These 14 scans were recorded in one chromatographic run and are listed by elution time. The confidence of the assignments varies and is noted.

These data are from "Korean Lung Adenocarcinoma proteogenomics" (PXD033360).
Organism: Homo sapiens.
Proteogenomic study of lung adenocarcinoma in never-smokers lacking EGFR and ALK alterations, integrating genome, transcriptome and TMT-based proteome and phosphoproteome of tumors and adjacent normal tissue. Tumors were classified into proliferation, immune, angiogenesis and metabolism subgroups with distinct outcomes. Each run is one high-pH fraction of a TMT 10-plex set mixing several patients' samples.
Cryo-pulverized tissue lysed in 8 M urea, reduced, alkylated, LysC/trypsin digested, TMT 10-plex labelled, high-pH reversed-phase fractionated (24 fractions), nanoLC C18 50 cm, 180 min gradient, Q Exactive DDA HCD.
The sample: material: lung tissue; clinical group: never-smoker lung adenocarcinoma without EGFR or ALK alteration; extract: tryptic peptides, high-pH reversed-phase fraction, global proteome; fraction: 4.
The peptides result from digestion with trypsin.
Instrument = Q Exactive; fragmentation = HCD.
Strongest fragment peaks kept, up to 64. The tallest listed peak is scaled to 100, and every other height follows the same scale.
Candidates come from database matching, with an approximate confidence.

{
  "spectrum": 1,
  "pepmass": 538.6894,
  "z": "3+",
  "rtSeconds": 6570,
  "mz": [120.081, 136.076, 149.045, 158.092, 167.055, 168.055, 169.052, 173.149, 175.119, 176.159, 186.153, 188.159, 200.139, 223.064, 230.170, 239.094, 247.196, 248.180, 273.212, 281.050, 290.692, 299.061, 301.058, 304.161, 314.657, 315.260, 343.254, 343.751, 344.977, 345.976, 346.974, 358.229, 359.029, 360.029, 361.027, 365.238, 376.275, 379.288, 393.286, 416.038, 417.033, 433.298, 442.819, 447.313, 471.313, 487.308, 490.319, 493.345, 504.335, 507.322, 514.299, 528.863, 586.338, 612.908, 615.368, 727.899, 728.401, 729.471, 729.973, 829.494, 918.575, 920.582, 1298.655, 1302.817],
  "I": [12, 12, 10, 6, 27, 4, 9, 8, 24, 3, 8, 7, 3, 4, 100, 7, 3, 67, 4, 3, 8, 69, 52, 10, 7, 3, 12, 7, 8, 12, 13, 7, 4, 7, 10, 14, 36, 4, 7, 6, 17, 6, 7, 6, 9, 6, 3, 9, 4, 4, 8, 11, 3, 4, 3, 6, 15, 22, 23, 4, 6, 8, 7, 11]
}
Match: (+229.16)-VK(+229.16)VVTAPATIR picked at isotope +1 - likely, 75%
Ion assignments: cleaved tag (230.170), y1 (175.119), b6++ (528.863), b5++ (493.345), b4++ (442.819), b2++ (343.751), b3++ (393.286), y1-NH3 (158.092), b8++ (612.908)

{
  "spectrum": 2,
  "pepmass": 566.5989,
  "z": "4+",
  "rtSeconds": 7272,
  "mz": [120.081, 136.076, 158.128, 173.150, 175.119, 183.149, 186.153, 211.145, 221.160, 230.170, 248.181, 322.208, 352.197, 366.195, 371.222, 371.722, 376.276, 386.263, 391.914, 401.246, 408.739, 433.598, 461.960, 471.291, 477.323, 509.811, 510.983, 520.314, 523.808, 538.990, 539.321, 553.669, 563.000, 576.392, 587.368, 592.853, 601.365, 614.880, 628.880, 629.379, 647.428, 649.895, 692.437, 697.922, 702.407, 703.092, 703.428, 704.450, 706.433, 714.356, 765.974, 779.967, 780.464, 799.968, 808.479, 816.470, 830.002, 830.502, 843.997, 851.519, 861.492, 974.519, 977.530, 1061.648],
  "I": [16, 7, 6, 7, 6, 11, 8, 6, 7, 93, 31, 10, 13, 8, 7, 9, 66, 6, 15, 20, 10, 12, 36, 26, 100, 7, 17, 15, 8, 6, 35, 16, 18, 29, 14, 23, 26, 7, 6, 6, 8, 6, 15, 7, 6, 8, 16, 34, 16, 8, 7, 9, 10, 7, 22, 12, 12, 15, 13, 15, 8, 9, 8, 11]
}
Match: (+229.16)-RGQC(+57.02)IK(+229.16)PLFGAVTK(+229.16) picked at isotope +1 - near certain, 99%
Share of listed intensity explained: 64%
Order not shown by the fragments: R1-C4, I5-K6
Ion assignments: y2 (477.323), cleaved tag (230.170), y1 (376.276), b10+++ (539.321), y5 (704.450), y3 (576.392), b8+++ (471.291), b6++ (601.365), b6-NH3++ (592.853), b10++ (808.479), b6+++ (401.246), b11+++ (563.000), b8++ (706.433), F immonium (120.081), b9+++ (520.314), y6 (851.519), b11++ (843.997), b7+++ (433.598), y8 (1061.648), int. PL-CO (183.149), b9++ isotope (780.464), b9++ (779.967), b4++ (366.195), b4-NH3 (714.356), y4 (647.428), b8-NH3++ (697.922), b10-NH3++ (799.968), int. PL (211.145), b7++ (649.895)

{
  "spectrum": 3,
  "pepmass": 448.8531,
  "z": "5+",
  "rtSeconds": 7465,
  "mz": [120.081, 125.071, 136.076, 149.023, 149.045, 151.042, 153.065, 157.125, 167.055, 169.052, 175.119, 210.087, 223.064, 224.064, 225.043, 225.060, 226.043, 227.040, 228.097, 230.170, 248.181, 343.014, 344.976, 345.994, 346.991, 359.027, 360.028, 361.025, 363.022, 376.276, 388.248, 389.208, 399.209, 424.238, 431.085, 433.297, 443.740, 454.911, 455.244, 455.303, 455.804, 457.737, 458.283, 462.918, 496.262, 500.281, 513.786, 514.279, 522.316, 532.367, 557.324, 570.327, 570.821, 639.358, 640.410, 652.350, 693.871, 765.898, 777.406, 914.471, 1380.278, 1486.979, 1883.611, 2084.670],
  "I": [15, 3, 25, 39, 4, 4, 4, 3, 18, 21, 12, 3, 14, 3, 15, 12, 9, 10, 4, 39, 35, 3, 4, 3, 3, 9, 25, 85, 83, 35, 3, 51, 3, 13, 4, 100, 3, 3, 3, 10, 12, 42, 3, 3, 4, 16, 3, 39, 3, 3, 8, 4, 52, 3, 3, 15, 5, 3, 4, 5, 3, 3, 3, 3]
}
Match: (+229.16)-ERFDHILYTGSTGVGK(+229.16) picked at isotope +2 - near certain, 99%
Share of listed intensity explained: 44%
Order not shown by the fragments: E1-D4, T9-G13
Ion assignments: y2 (433.297), b7++ (570.821), b4++ (389.208), b5++ (457.737), cleaved tag (230.170), b6++ (514.279), y1 (376.276), Y immonium (136.076), b8++ (652.350), F immonium (120.081), b5 (914.471), b9-H2O++ (693.871), b4 (777.406), b11-H2O++ (765.898), y3 (532.367)

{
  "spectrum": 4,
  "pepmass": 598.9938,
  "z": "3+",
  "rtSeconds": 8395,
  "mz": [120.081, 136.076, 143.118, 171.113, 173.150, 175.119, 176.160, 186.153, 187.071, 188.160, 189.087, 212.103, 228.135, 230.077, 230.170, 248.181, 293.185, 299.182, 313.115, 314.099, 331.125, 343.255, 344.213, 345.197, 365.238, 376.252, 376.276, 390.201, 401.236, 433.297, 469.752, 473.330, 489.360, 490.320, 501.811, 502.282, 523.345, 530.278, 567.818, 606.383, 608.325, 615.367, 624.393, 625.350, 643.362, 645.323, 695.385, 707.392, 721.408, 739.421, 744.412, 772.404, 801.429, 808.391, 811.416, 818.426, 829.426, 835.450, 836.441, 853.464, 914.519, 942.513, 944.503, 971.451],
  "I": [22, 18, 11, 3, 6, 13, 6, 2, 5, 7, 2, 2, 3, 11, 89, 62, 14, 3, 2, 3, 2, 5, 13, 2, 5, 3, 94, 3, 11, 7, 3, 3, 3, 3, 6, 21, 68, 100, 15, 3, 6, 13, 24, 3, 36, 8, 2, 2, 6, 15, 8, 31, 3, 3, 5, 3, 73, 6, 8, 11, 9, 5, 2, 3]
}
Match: (+229.16)-NGEIEGLNDTFK(+229.16) - near certain, 99%
Share of listed intensity explained: 76%
Order not shown by the fragments: none
Ion assignments: b3 (530.278), y1 (376.276), cleaved tag (230.170), b6 (829.426), y2 (523.345), b4 (643.362), b5 (772.404), y3 (624.393), F immonium (120.081), a3 (502.282), y4 (739.421), b1 (344.213), a4 (615.367), y5 (853.464), b2 (401.236), int. ND (230.077), int. GL-CO (143.118), a7 (914.519), y5-NH3 (836.441), a5 (744.412), y4-H2O (721.408), y5-H2O (835.450), b6-H2O (811.416), int. GE (187.071), b7 (942.513), int. GL (171.113), a6 (801.429), int. LN (228.135), b4-H2O (625.350), y3-H2O (606.383), int. NDT (331.125), int. NDT-H2O (313.115)

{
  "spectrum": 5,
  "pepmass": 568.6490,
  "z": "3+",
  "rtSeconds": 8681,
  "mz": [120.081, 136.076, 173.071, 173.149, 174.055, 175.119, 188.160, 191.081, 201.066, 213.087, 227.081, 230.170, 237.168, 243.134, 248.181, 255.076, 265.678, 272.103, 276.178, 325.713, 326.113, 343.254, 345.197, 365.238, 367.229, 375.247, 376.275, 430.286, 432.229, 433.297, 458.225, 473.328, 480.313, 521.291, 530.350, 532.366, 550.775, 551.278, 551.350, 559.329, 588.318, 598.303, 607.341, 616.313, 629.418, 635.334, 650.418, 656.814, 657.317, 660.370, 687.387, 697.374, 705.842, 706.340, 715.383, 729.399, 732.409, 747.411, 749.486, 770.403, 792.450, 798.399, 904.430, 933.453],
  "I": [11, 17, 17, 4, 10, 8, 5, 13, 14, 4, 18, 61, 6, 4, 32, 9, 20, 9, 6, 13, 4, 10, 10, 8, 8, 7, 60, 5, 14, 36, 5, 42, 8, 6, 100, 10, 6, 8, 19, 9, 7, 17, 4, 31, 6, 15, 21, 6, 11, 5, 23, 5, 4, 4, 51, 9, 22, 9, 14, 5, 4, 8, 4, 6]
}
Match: (+229.16)-DSPSVW(+31.99)AAVPGK(+229.16) - very likely, 90%
Share of listed intensity explained: 47%
Order not shown by the fragments: P3-S4
Ion assignments: y3 (530.350), cleaved tag (230.170), y1 (376.275), b5 (715.383), y2 (433.297), b4 (616.313), a5 (687.387), y3++ (265.678), b4-H2O (598.303), b2 (432.229), b1 (345.197), a4 (588.318), b6 (933.453), y4 (629.418), b5-H2O (697.374)

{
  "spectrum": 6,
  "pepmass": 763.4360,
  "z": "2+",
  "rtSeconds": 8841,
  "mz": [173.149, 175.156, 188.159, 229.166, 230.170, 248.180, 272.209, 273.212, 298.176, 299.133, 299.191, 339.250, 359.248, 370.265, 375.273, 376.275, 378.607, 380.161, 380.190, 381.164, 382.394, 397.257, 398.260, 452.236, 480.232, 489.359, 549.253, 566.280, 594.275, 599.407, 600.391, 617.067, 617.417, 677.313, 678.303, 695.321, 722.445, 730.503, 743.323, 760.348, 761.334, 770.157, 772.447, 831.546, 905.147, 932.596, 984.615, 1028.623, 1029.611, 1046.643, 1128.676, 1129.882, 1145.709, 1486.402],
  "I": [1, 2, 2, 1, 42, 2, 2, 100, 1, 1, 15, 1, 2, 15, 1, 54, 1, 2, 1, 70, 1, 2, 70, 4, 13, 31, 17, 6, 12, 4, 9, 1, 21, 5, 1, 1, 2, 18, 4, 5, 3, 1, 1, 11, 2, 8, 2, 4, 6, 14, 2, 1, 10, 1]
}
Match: (+229.16)-C(+47.98)VNTTLQIK(+229.16) - very likely, 90%
Share of listed intensity explained: 57%
Order not shown by the fragments: none
Ion assignments: b1 (381.164), y1 (376.275), cleaved tag (230.170), y2 (489.359), y3 (617.417), y4 (730.503), y7 (1046.643), b2 (480.232), b3 (594.275), y5 (831.546), y8 (1145.709), y3-NH3 (600.391), y6 (932.596), y7-NH3 (1029.611), a3 (566.280), b4-H2O (677.313), y3-H2O (599.407), y7-H2O (1028.623), a2 (452.236), y8-NH3 (1128.676), y1-NH3 (359.248), b4 (695.321)

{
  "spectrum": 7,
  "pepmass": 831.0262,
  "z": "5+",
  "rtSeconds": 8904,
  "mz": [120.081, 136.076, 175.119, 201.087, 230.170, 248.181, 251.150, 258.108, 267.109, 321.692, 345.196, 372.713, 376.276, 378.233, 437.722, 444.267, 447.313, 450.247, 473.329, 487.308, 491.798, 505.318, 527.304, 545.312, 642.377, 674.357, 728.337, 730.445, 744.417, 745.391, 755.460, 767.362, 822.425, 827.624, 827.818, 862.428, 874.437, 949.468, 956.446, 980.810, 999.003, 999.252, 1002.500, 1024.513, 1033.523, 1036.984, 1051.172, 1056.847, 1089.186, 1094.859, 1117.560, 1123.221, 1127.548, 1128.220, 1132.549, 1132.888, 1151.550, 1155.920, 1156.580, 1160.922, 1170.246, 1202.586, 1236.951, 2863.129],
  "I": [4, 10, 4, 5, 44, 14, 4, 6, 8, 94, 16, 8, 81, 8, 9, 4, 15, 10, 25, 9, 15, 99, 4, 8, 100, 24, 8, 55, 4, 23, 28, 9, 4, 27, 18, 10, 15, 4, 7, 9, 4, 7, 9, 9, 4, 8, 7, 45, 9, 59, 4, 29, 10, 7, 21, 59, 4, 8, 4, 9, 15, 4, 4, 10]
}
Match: (+229.16)-DVTEAEQAEEQARQEEQVVRQQELDNLLHEK(+229.16) picked at isotope +1 - very likely, 90%
Share of listed intensity explained: 69%
Order not shown by the fragments: A8-E9, E10-E16, Q17-E23, L24-D25
Ion assignments: y3 (642.377), y2 (505.318), y3++ (321.692), y1 (376.276), b27+++ isotope (1132.888), b26+++ (1094.859), b25+++ (1056.847), cleaved tag (230.170), y4 (755.460), b4 (674.357), b5 (745.391), b27+++ (1132.549), b1 (345.196), b6 (874.437), b28+++ (1170.246), y6++ (491.798), y2-H2O (487.308), b23+++ (980.810), b7 (1002.500), b16++ (1036.984), b3 (545.312), y4++ (378.233), int. HE (267.109), int. EQ (258.108), int. EA (201.087), int. LH (251.150), b2 (444.267), b9 (1202.586), b3-H2O (527.304)

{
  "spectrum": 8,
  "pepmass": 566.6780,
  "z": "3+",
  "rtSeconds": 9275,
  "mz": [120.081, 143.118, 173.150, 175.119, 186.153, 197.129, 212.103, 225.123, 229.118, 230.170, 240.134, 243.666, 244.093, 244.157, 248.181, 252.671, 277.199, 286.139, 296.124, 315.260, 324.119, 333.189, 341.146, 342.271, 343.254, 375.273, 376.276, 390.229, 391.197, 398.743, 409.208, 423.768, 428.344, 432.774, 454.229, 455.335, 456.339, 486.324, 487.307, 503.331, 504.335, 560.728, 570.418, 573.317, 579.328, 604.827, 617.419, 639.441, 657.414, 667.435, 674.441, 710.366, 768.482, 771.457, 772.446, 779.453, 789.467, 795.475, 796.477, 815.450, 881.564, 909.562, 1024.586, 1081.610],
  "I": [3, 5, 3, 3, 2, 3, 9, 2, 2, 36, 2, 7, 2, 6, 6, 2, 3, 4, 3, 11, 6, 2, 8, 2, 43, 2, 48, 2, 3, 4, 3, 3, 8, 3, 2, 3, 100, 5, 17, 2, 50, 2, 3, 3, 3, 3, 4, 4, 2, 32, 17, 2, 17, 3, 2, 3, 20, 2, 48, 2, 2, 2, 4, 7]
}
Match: (+229.16)-LLPNEIDGLQK(+229.16) - near certain, 99%
Share of listed intensity explained: 85%
Order not shown by the fragments: none
Ion assignments: b2 (456.339), y2 (504.335), b5 (796.477), y1 (376.276), b1 (343.254), cleaved tag (230.170), b4 (667.435), y5 (789.467), y2-NH3 (487.307), y4 (674.441), a5 (768.482), a1 (315.260), int. PN (212.103), a2 (428.344), int. PNE (341.146), b8 (1081.610), y2-NH3++ (244.157), y2-H2O (486.324), y3 (617.419), a4 (639.441), b7 (1024.586), int. IDG (286.139), y5-H2O (771.457), b5-NH3 (779.453), y8++ (573.317), int. ID (229.118), int. LPNE (454.229), y5-NH3 (772.446), b6 (909.562), int. NE (244.093), y2++ (252.671), y4-NH3 (657.414), a6 (881.564)

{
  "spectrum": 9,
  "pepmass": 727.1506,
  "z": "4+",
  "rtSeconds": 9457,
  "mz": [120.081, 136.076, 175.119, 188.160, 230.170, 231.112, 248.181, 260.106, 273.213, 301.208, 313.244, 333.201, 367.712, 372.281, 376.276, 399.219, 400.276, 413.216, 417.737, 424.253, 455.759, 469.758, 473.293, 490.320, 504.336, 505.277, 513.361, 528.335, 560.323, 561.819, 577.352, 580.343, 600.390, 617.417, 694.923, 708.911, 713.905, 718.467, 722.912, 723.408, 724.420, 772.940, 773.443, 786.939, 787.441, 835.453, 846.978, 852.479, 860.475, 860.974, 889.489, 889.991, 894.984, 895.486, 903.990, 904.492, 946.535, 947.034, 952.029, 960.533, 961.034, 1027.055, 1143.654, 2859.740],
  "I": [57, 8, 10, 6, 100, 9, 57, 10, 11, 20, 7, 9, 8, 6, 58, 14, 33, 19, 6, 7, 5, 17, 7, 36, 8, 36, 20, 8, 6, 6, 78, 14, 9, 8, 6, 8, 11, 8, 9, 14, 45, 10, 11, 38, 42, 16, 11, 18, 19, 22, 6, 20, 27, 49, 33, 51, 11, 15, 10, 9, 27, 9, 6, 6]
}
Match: (+229.16)-AVISQFQRPSTQFSLMQFSNK(+229.16) picked at isotope +3 - near certain, 99%
Share of listed intensity explained: 70%
Order not shown by the fragments: Q5-R8, P9-T11
Ion assignments: cleaved tag (230.170), y3 (577.352), y1 (376.276), F immonium (120.081), b14++ isotope (904.492), b14-H2O++ isotope (895.486), y4 (724.420), b12++ isotope (787.441), b12++ (786.939), y2 (490.320), b2 (400.276), b14++ (903.990), b14-H2O++ (894.984), b15++ isotope (961.034), b13++ isotope (860.974), b1 (301.208), b3 (513.361), b13++ (860.475), y5 (852.479), y5-NH3 (835.453), b8++ (580.343), b11++ isotope (723.408), b11-H2O++ (713.905), a1 (273.213), int. MQ (260.106), b15++ (960.533), b4 (600.390), b11++ (722.912), y2-NH3 (473.293), y5-H2O++ (417.737), a2 (372.281), y3-NH3 (560.323)

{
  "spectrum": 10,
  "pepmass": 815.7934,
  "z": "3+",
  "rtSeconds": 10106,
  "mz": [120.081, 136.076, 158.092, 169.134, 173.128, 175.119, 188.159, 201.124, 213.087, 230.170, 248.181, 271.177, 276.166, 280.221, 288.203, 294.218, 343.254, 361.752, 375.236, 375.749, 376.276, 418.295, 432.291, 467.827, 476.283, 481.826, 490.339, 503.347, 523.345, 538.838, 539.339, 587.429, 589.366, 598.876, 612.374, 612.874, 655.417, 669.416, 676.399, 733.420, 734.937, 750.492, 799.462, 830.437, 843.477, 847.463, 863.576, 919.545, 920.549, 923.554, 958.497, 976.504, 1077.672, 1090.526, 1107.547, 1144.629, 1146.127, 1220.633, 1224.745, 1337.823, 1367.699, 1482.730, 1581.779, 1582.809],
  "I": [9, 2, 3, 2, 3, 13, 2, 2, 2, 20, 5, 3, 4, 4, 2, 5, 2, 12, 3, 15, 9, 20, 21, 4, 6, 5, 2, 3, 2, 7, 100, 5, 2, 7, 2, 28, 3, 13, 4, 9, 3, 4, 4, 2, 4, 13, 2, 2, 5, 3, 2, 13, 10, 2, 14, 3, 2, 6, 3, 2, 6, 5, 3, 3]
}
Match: (+229.16)-K(+229.16)YIVDFLMENGSITSIR picked at isotope +1 - near certain, 99%
Share of listed intensity explained: 76%
Order not shown by the fragments: none
Ion assignments: b5++ (539.339), b6++ (612.874), b3++ (432.291), cleaved tag (230.170), b2++ (375.749), y10 (1107.547), y1 (175.119), b7++ (669.416), y9 (976.504), y8 (847.463), b5 (1077.672), F immonium (120.081), y7 (733.420), y11 (1220.633), y4 (476.283), y12 (1367.699), b4++ (481.826), b1++ (294.218), b1 (587.429), y13 (1482.730), y6 (676.399), b2 (750.492), b9++ (799.462), b6 (1224.745), b8++ (734.937), y2-NH3 (271.177), y3 (375.236), int. SI-CO (173.128), y1-NH3 (158.092), y5 (589.366), y2 (288.203), b3 (863.576), y9-H2O (958.497), y8-NH3 (830.437), int. SI (201.124), y10-NH3 (1090.526), Y immonium (136.076), b7 (1337.823)

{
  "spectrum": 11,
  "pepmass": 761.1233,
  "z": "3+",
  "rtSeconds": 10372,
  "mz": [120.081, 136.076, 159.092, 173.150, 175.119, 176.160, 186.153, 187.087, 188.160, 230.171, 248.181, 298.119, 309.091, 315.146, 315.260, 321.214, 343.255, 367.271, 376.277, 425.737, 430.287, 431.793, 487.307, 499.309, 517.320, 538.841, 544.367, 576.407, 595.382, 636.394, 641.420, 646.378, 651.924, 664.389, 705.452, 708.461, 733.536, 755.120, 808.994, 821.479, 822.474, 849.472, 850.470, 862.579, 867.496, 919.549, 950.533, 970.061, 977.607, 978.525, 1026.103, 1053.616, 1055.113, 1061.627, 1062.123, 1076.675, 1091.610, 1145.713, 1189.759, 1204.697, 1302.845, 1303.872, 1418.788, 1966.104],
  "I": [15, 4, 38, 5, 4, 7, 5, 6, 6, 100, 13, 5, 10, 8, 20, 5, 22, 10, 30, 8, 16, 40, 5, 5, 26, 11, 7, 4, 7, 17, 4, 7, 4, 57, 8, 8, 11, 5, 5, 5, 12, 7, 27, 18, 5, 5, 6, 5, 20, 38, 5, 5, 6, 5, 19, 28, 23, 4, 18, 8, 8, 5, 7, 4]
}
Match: (+229.16)-LSSFWQLIVDEK(+229.16)K(+229.16) picked at isotope +1 - near certain, 99%
Share of listed intensity explained: 78%
Order not shown by the fragments: none
Ion assignments: cleaved tag (230.171), b4 (664.389), y3++ (431.793), b6 (978.525), W immonium (159.092), y1 (376.277), y5 (1076.675), b5 (850.470), b3 (517.320), b7 (1091.610), b1 (343.255), y4 (977.607), a1 (315.260), y6 (1189.759), y3 (862.579), a4 (636.394), b2 (430.287), F immonium (120.081), a5 (822.474), y2 (733.536), y5++ (538.841), y2++ (367.271), b8 (1204.697), int. WQ (315.146), y7 (1302.845), b4-H2O (646.378), y6++ (595.382), b10 (1418.788), a6 (950.533), y9++ (808.994), b3-H2O (499.309), int. EK(+229.16) (487.307), p-NH3+++ (755.120), y7++ (651.924)

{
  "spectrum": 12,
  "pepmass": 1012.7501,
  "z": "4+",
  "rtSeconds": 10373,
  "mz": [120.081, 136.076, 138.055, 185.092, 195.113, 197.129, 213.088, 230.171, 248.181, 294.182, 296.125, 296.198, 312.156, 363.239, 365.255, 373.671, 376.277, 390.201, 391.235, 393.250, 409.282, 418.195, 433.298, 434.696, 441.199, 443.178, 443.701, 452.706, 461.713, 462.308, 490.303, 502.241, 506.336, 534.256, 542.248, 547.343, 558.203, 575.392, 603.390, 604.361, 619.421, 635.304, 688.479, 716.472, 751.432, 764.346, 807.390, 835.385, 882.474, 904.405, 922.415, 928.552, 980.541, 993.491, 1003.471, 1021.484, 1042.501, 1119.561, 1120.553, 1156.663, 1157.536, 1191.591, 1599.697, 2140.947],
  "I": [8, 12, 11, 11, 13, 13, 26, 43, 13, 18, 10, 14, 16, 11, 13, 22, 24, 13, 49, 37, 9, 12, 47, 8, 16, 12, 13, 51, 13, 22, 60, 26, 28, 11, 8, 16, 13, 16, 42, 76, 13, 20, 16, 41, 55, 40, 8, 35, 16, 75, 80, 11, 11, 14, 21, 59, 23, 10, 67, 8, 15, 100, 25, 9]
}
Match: (+229.16)-C(+57.02)SGTEASVVAPPPVVLLPDVETPSEEDC(+57.02)MFGNGK(+229.16) picked at isotope +1 - near certain, 99%
Share of listed intensity explained: 79%
Order not shown by the fragments: S2-G3, P11-L17, P18-T22, P23-E26
Ion assignments: b10 (1191.591), b7 (922.415), y4 (604.361), b7-H2O (904.405), b9 (1120.553), int. PPPVV (490.303), b8 (1021.484), y5 (751.432), int. PPPV (391.235), y2 (433.298), cleaved tag (230.171), int. PPPVVL (603.390), b5 (764.346), int. PPVV (393.250), b6 (835.385), int. PPVVL (506.336), int. PD (213.088), y12 (1599.697), y1 (376.277), y7 (1042.501), b8-H2O (1003.471), b4 (635.304), int. PPV (294.182), y3 (547.343), int. PDV (312.156), y6 (882.474), int. PDVE (441.199), y8 (1157.536), int. PVV (296.198), a8 (993.491), int. PSEED (558.203), b1 (390.201), int. PP (195.113), int. PV (197.129), int. PPVVLL (619.421), int. PSEE (443.178), int. PS (185.092), b3 (534.256), y17 (2140.947), int. PVVL (409.282), F immonium (120.081), a6 (807.390), int. PDVET (542.248)

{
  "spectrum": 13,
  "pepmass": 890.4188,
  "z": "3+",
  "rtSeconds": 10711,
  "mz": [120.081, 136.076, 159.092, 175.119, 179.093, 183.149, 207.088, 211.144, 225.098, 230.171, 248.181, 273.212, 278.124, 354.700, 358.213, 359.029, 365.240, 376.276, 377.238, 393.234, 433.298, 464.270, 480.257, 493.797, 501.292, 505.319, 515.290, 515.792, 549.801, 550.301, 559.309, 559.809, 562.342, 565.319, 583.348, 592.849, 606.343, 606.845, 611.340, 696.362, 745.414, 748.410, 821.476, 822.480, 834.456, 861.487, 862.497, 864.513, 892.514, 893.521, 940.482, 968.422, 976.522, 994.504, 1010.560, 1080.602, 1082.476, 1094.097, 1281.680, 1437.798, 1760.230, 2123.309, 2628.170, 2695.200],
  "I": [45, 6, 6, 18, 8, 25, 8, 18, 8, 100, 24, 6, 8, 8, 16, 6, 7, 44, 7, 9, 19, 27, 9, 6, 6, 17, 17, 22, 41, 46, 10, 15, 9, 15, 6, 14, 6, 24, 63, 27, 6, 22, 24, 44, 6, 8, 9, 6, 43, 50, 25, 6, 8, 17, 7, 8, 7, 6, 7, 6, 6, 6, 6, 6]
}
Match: (+229.16)-FSTMPFLFC(+57.02)NINNVC(+57.02)N(+0.98)FASR - toss-up, 50% or (+229.16)-FSTMPFLFC(+57.02)NINN(+0.98)VC(+57.02)NFASR - long shot, 35%
The peaks do not settle the modification site.
Ion assignments (best match): cleaved tag (230.171), F immonium (120.081), b2 (464.270), b4 (696.362), b6 (940.482), y1 (175.119), b3 (565.319), y4 (480.257), b1 (377.238), y9 (1082.476), y8 (968.422)

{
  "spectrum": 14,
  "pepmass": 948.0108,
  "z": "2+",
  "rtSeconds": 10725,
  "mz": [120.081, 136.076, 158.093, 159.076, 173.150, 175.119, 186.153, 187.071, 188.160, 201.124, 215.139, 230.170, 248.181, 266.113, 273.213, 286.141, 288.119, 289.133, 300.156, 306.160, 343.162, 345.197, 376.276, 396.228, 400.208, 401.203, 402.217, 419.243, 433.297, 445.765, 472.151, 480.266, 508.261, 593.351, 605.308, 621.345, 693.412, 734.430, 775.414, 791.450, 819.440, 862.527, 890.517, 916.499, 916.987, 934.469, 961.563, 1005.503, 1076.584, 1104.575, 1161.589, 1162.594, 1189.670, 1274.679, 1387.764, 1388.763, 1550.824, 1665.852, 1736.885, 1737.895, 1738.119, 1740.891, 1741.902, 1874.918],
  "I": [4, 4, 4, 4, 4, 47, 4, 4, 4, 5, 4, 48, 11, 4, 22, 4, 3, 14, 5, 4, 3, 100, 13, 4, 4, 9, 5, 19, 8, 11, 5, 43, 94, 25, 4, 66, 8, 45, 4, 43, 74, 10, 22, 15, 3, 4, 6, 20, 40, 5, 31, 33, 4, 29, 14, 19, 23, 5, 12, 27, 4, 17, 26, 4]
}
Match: (+229.16)-DYLLGVADLTGELMR - near certain, 99%
Share of listed intensity explained: 80%
Order not shown by the fragments: G11-E12
Ion assignments: b1 (345.197), b2 (508.261), y7 (819.440), b3 (621.345), cleaved tag (230.170), y1 (175.119), b4 (734.430), b5 (791.450), a2 (480.266), b8 (1076.584), y11 isotope (1162.594), y11 (1161.589), y12 (1274.679), a3 (593.351), y14 (1550.824), b6 (890.517), y9 (1005.503), y13 isotope (1388.763), y3 (419.243), y2-NH3 (289.133), y13 (1387.764), a6 (862.527), int. ADLT (401.203), b7 (961.563), y3-NH3 (402.217), int. ADL (300.156), y10 (1104.575), y5 (605.308), int. VAD (286.141), y2 (306.160), y8 (934.469), int. AD (187.071), b9 (1189.670), Y immonium (136.076), int. TG (159.076), y1-NH3 (158.093), int. LT (215.139), int. TGE (288.119), int. GVAD (343.162)